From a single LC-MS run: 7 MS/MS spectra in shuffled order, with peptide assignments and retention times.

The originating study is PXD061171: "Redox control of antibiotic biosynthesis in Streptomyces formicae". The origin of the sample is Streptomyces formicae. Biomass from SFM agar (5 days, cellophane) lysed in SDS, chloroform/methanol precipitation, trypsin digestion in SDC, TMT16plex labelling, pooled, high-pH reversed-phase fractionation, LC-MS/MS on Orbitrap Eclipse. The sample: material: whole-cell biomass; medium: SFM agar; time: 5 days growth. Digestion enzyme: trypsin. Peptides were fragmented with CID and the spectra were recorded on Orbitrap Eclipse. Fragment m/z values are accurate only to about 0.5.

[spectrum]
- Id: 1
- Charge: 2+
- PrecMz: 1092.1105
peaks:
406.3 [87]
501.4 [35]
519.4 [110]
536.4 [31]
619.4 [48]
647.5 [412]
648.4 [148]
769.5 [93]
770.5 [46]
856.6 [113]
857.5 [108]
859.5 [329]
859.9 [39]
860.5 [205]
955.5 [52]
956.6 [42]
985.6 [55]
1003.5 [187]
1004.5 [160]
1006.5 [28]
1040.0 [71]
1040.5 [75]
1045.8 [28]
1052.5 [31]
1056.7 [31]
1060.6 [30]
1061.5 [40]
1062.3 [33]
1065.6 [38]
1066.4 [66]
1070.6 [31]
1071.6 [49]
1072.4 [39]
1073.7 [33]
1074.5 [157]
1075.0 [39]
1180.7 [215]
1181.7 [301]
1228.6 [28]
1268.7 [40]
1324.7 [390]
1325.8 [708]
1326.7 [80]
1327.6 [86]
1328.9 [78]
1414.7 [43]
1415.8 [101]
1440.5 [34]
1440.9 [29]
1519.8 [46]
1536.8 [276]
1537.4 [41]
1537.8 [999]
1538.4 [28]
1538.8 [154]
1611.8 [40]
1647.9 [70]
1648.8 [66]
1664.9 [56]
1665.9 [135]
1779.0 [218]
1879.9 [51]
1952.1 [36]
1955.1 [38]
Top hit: (tmtpro)-TIQPDGSPQVSPVWVLR
ID confidence: 0.99
Lower-ranked matches: none
Peak labels: 769.5 y6; 856.6 y7; 955.5 y8; 1180.7 y10; 1324.7 y12; 1536.8 y14; 1664.9 y15; 406.3 b1; 519.4 b2; 647.5 b3; 859.5 b5; 1003.5 b7; 1228.6 b9; 1327.6 b10; 1414.7 b11; 1065.6 y9-H2O; 1519.8 y14-NH3; 1647.9 y15-NH3; 501.4 b2-H2O; 985.6 b7-H2O; 1779.0 b14-H2O; 619.4 a3; 648.4 b3+i; 770.5 y6+i; 1648.8 y15-NH3+i
Recorded at 86.2 min

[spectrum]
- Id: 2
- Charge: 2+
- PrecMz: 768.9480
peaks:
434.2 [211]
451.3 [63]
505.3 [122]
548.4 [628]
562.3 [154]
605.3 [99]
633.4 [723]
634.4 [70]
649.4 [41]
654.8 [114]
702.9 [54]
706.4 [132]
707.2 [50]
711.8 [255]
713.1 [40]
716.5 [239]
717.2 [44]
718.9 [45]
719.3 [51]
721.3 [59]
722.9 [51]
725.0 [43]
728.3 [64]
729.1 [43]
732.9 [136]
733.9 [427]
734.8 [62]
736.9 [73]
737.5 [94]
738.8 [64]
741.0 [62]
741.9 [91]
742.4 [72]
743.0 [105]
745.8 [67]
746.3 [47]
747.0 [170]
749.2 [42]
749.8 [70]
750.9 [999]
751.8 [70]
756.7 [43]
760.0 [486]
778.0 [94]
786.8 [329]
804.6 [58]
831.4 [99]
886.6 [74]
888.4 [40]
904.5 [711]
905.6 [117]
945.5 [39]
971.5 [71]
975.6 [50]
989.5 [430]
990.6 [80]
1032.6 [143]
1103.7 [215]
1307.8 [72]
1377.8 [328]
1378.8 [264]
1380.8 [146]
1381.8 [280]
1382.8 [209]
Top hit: (tmtpro)-EAGAPTGTPK(tmtpro)
ID confidence: 0.99
Lower-ranked matches: none
Peak labels: 451.3 y1; 548.4 y2; 649.4 y3; 706.4 y4; 904.5 y6; 975.6 y7; 1032.6 y8; 1103.7 y9; 434.2 b1; 505.3 b2; 562.3 b3; 633.4 b4; 831.4 b6; 888.4 b7; 989.5 b8; 886.6 y6-H2O; 971.5 b8-H2O; 605.3 a4; 760.0 prec-H2O²⁺; 634.4 b4+i; 707.2 y4+i; 905.6 y6+i; 990.6 b8+i
Recorded at 44.8 min

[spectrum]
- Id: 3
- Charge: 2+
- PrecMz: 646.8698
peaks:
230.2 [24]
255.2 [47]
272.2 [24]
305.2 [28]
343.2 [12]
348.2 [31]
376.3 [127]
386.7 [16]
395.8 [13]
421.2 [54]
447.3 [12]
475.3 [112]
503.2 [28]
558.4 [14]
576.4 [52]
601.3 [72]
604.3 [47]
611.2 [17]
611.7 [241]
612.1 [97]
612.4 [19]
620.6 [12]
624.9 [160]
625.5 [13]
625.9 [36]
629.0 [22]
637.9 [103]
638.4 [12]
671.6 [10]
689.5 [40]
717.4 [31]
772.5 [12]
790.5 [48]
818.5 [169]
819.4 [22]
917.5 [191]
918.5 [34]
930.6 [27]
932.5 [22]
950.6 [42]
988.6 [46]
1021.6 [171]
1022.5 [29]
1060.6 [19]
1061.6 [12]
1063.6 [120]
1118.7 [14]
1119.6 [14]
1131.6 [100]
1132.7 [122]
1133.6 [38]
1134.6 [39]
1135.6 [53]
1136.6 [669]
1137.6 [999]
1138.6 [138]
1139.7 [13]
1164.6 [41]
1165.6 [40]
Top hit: (tmtpro)-AVTLTC(cam)APR
ID confidence: 0.99
Lower-ranked matches: none
Peak labels: 272.2 y2; 343.2 y3; 503.2 y4; 604.3 y5; 717.4 y6; 818.5 y7; 917.5 y8; 376.3 b1; 475.3 b2; 576.4 b3; 689.5 b4; 790.5 b5; 950.6 b6; 1021.6 b7; 255.2 y2-NH3; 558.4 b3-H2O; 772.5 b5-H2O; 932.5 b6-H2O; 348.2 a1; 447.3 a2; 637.9 prec-H2O²⁺; 819.4 y7+i; 918.5 y8+i; 1022.5 b7+i
Recorded at 55.2 min

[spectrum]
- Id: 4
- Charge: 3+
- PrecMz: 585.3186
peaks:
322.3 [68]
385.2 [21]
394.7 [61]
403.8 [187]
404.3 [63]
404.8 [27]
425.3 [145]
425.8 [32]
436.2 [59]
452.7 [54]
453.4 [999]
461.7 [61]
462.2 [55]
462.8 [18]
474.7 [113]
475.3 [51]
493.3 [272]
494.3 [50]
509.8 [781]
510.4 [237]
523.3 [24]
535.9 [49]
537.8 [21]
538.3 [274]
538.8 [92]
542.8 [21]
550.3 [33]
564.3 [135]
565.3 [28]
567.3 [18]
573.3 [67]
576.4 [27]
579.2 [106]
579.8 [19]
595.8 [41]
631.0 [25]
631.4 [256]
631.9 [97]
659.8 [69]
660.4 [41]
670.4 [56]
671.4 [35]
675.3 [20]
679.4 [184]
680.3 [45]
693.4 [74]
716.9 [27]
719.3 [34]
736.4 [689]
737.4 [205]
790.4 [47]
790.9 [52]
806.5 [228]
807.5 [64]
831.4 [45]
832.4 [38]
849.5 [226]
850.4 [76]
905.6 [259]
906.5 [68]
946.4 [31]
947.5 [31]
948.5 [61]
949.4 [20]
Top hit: (tmtpro)-TADTIVIGDAGNFR
ID confidence: 0.99
Lower-ranked matches: none
Peak labels: 322.3 y2; 436.2 y3; 493.3 y4; 564.3 y5; 679.4 y6; 736.4 y7; 849.5 y8; 425.3 y8²⁺; 948.5 y9; 474.7 y9²⁺; 693.4 b4; 806.5 b5; 403.8 b5²⁺; 905.6 b6; 453.4 b6²⁺; 509.8 b7²⁺; 538.3 b8²⁺; 595.8 b9²⁺; 631.4 b10²⁺; 494.3 y4+i; 565.3 y5+i; 680.3 y6+i; 737.4 y7+i; 807.5 b5+i; 850.4 y8+i; 906.5 b6+i; 949.4 y9+i
Recorded at 71.8 min

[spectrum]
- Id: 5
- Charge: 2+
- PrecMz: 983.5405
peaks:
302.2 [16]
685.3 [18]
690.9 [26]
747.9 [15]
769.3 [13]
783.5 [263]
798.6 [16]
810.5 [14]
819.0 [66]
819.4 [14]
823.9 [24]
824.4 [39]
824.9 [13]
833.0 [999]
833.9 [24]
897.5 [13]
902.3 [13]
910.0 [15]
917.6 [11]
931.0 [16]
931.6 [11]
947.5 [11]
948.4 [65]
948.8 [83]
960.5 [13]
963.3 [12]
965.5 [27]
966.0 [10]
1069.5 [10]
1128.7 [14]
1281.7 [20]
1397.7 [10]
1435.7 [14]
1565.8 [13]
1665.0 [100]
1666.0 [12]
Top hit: (tmtpro)-GPLLIVSGSHDNAVPW
ID confidence: 0.99
Lower-ranked matches: none
Peak labels: 302.2 y2; 1281.7 y12; 798.6 b5; 1128.7 b9; 690.9 b11²⁺; 783.5 b13²⁺; 1665.0 b14; 833.0 b14²⁺; 965.5 y9-NH3; 823.9 b14-H2O²⁺; 1666.0 b14+i
Recorded at 94.5 min

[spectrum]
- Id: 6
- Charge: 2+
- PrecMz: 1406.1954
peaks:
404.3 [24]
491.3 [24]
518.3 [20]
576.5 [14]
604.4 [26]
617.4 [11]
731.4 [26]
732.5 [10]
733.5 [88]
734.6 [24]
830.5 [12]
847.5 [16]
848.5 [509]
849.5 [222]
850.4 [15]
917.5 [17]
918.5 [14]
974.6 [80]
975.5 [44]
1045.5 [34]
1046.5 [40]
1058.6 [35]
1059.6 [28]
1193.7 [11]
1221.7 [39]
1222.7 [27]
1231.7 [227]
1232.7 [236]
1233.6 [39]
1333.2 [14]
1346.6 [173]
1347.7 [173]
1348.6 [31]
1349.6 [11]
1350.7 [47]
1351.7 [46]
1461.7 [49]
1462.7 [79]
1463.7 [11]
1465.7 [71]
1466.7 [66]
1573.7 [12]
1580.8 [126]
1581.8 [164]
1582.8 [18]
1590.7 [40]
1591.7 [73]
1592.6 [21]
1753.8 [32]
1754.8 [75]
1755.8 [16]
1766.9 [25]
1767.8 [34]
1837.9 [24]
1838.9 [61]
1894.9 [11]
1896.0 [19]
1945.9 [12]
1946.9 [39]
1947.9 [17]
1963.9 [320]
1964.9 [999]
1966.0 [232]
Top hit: (tmtpro)-VSIEDPLYEDDWAGWNVITER
ID confidence: 0.99
Lower-ranked matches: none
Peak labels: 518.3 y4; 617.4 y5; 731.4 y6; 974.6 y8; 1045.5 y9; 1231.7 y10; 1346.6 y11; 1461.7 y12; 1590.7 y13; 1753.8 y14; 1963.9 y16; 404.3 b1; 491.3 b2; 604.4 b3; 733.5 b4; 848.5 b5; 1058.6 b7; 1221.7 b8; 1350.7 b9; 1465.7 b10; 1580.8 b11; 1766.9 b12; 1837.9 b13; 1894.9 b14; 1945.9 y16-H2O; 1946.9 y16-NH3; 830.5 b5-H2O; 732.5 y6+i; 734.6 b4+i; 849.5 b5+i; 975.5 y8+i; 1059.6 b7+i; 1222.7 b8+i; 1347.7 y11+i; 1351.7 b9+i; 1466.7 b10+i; 1767.8 b12+i; 1947.9 y16-NH3+i
Recorded at 100.6 min

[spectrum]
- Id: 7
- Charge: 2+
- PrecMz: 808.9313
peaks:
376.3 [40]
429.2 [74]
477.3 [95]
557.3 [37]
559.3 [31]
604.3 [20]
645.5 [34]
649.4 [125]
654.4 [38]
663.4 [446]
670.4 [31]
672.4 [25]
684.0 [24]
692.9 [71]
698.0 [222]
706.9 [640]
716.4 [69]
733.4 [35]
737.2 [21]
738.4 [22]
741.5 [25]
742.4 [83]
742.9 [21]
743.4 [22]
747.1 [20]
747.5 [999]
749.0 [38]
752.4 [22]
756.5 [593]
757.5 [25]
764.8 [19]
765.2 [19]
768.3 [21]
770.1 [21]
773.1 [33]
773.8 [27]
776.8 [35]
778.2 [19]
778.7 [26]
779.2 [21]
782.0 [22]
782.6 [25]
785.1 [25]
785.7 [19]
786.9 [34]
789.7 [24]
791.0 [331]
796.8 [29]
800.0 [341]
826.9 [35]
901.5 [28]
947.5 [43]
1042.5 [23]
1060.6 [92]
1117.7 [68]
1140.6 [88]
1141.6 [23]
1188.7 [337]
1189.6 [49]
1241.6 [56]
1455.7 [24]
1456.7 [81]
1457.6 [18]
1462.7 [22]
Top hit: (tmtpro)-ATPAASGSLGAHSVS
ID confidence: 0.99
Lower-ranked matches: none
Peak labels: 429.2 y4; 557.3 y6; 670.4 y7; 901.5 y10; 1140.6 y13; 1241.6 y14; 376.3 b1; 477.3 b2; 645.5 b4; 716.4 b5; 947.5 b8; 1060.6 b9; 1117.7 b10; 1188.7 b11; 663.4 b12²⁺; 706.9 b13²⁺; 756.5 b14²⁺; 1042.5 b9-H2O; 698.0 b13-H2O²⁺; 747.5 b14-H2O²⁺; 800.0 prec-H2O²⁺; 1141.6 y13+i; 1189.6 b11+i
Recorded at 47.5 min